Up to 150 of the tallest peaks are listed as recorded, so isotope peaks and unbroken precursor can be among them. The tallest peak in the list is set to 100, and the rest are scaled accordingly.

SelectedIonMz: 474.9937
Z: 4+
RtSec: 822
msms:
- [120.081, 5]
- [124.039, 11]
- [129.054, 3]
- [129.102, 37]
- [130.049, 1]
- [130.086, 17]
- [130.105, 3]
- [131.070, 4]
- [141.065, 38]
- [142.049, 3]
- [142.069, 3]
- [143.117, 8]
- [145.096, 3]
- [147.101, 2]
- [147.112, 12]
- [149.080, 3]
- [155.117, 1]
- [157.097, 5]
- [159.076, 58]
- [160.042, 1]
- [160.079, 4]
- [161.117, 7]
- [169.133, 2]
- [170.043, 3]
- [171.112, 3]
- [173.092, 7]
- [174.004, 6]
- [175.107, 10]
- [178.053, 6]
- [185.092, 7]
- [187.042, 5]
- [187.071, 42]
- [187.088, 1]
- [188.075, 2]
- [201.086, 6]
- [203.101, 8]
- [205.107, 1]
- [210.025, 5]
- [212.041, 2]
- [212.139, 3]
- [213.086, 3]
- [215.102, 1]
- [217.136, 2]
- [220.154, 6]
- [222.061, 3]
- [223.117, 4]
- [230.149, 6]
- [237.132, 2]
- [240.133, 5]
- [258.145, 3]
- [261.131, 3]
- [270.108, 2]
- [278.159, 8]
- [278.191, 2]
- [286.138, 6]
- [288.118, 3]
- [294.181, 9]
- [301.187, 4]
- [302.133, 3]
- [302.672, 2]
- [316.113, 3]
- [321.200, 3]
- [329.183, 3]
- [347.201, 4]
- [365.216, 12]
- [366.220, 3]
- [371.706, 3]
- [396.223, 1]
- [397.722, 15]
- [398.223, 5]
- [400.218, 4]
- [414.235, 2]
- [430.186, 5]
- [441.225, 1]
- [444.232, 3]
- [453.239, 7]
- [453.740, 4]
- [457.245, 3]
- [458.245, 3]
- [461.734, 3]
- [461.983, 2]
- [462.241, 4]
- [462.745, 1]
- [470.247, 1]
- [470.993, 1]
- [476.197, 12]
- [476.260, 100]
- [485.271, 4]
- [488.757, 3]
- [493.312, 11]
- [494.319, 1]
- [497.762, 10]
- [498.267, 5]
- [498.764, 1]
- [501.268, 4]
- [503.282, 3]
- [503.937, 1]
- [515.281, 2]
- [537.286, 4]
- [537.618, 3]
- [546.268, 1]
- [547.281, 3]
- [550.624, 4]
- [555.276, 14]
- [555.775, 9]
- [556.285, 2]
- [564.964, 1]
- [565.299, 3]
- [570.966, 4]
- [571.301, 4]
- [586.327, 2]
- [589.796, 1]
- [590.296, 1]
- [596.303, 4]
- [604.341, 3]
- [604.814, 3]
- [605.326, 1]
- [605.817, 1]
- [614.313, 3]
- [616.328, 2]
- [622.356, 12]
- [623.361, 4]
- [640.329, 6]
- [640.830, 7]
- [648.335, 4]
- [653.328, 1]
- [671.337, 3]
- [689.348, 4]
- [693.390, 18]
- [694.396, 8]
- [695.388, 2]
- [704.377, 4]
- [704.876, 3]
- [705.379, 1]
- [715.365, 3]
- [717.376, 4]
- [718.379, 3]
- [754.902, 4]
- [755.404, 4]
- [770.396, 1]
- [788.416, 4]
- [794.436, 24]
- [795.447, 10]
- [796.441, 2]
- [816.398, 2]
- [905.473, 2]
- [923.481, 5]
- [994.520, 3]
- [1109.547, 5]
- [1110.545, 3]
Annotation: 120.081 imm. F | 129.102 y1-H2O | 130.086 y1-NH3 | 130.105 y1-H2O isotope | 143.117 int AV-CO | 145.096 int TA-CO | 147.112 y1 | 159.076 a2 | 160.079 a2 isotope | 171.112 int AV | 173.092 int TA | 175.107 int TT-CO | 185.092 int TT-H2O | 187.071 b2 | 188.075 b2 isotope | 201.086 int AE | 203.101 int TT | 212.139 int TK-H2O | 215.102 int VD | 230.149 int TK | 240.133 int EK-H2O | 258.145 int EK | 270.108 b3-H2O | 286.138 int AVD | 288.118 b3 | 294.181 y2 | 301.187 int TKA | 302.133 int AET | 302.672 y5-H2O 2+ | 316.113 int DAE | 329.183 int AEK | 347.201 y6 2+ | 365.216 y3 | 366.220 y3 isotope | 397.722 y7 2+ | 398.223 y7 2+ isotope | 400.218 int AEKA | 414.235 int KAVD | 453.239 y8-H2O 2+ | 453.740 y8-H2O 2+ isotope | 462.241 y8 2+ | 462.745 y8 2+ isotope | 488.757 y9-H2O 2+ | 493.312 y4 | 494.319 y4 isotope | 497.762 y9 2+ | 498.267 y9 2+ isotope | 498.764 y9 2+ 2nd isotope | 537.286 y15 3+ | 537.618 y15 3+ isotope | 546.268 y10-H2O 2+ | 555.276 y10 2+ | 555.775 y10 2+ isotope | 570.966 y16 3+ | 571.301 y16 3+ isotope | 596.303 y11-NH3 2+ | 604.341 y5-H2O | 604.814 y11 2+ | 605.326 y5-NH3 | 622.356 y5 | 623.361 y5 isotope | 640.329 y12 2+ | 640.830 y12 2+ isotope | 671.337 b7-H2O | 689.348 b7 | 693.390 y6 | 694.396 y6 isotope | 704.377 y13 2+ | 704.876 y13 2+ isotope | 705.379 y13 2+ 2nd isotope | 754.902 y14 2+ | 755.404 y14 2+ isotope | 770.396 b8-H2O | 788.416 b8 | 794.436 y7 | 795.447 y7 isotope | 905.473 y8-H2O | 923.481 y8 | 994.520 y9 | 1109.547 y10 | 1110.545 y10 isotope
Interpretation: GETTTKAVDAETAEKAFK
Certainty: 99%
Monoisotopic mass: 1895.9476 Da
Bonds covered: 16 of 17
Source protein: Immunoglobulin G-binding protein G (spg, P06654)
Position in protein: 310-327
Taxon: Streptococcus sp.
Order taken from the database: G1-E2

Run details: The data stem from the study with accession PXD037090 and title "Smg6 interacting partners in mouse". Sample from Mus musculus. Sample details: material: testis lysate; treatment: immunoprecipitation with anti-SMG6. Peptides were produced with trypsin as the protease. Fragmentation: HCD; instrument: LTQ Orbitrap Elite.